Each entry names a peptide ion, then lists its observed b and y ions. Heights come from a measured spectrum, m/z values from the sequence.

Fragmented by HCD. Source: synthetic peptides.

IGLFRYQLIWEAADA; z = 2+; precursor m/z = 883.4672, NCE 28
205.08	145	y2
276.12	66	y3
284.20	16	b3
347.16	95	y4
476.20	70	y5
496.29	98	b8++
552.83	89	b9++
587.37	45	b5
645.87	178	b10++
662.28	183	y6
668.34	16	y11++
710.39	404	b11++
745.91	200	b12++
750.43	25	b6
775.36	21	y7
781.43	49	b13++
838.94	28	b14++
878.49	148	b7
991.57	301	b8
1104.66	999	b9
1290.74	294	b10
1419.78	172	b11
1490.82	56	b12
1561.85	23	b13

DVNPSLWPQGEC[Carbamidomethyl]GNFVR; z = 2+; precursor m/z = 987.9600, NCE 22
175.12	36	y1
215.10	33	b2
274.19	16	y2
329.15	87	b3
421.26	15	y3
426.20	24	b4
513.23	47	b5
535.30	5	y4
582.27	26	y10++
592.32	19	y5
626.31	173	b6
675.31	67	y11++
731.85	6	y12++
752.35	46	y6
775.36	3	y13++
812.39	514	b7
823.89	543	y14++
880.91	148	y15++
909.45	13	b8
938.41	61	y8
1037.51	14	b9
1066.47	21	y9
1094.53	3	b10
1163.53	999	y10
1223.57	8	b11
1349.61	363	y11
1462.69	31	y12
1549.72	9	y13
1646.77	34	y14

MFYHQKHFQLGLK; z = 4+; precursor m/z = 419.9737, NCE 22
147.11	44	y1
279.12	22	b2
317.22	19	y3
353.22	19	y6++
366.89	6	y9+++
412.57	67	y10+++
421.75	22	y7++
430.30	37	y4
466.93	293	y11+++
485.80	14	y8++
510.93	7	b12+++
515.95	999	y12+++
549.82	69	y9++
558.36	8	y5
618.35	71	y10++
624.29	6	b9++
699.89	11	y11++
705.43	13	y6
709.35	21	b11++
773.42	5	y12++

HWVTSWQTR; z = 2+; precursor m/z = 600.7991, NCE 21
324.15	660	b2
423.21	81	b3
524.26	45	b4
532.27	83	y8++
778.38	281	y6
877.45	999	y7
1063.53	351	y8

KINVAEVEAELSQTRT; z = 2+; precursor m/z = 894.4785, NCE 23
120.07	22	y1
242.19	268	b2
276.17	128	y2
356.23	192	b3
377.21	227	y3
455.30	767	b4
505.27	222	y4
526.33	571	b5
592.30	605	y5
655.38	576	b6
705.39	445	y6
754.45	726	b7
773.89	69	y14++
830.43	127	y15++
834.43	397	y7
834.95	999	b15++
883.49	491	b8
905.47	754	y8
954.53	206	b9
1034.51	908	y9
1083.57	252	b10
1133.58	600	y10
1196.65	234	b11
1262.62	516	y11
1283.68	57	b12
1333.66	530	y12
1432.73	57	y13

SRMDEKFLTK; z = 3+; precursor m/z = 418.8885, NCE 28
147.11	856	y1
244.14	78	b2
248.16	357	y2
318.71	69	y5++
361.24	194	y3
374.18	55	b6++
383.23	184	y6++
447.71	129	b7++
490.21	999	b4
504.25	84	b8++
508.31	559	y4
619.25	322	b5
636.41	73	y5
747.35	169	b6

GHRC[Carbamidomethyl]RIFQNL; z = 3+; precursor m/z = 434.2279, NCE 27
132.10	120	y1
195.09	32	b2
246.14	23	y2
334.16	62	b5++
351.19	11	b3
390.71	37	b6++
464.24	237	b7++
521.27	11	y4
528.27	634	b8++
553.80	11	y8++
585.29	999	b9++

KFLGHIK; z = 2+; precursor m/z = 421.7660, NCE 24
147.11	398	y1
260.20	188	y2
276.17	54	b2
292.17	51	b5++
357.72	29	y6++
389.25	49	b3
397.26	52	y3
446.28	22	b4
454.28	191	y4
567.36	485	y5
583.34	277	b5
696.42	357	b6
714.43	999	y6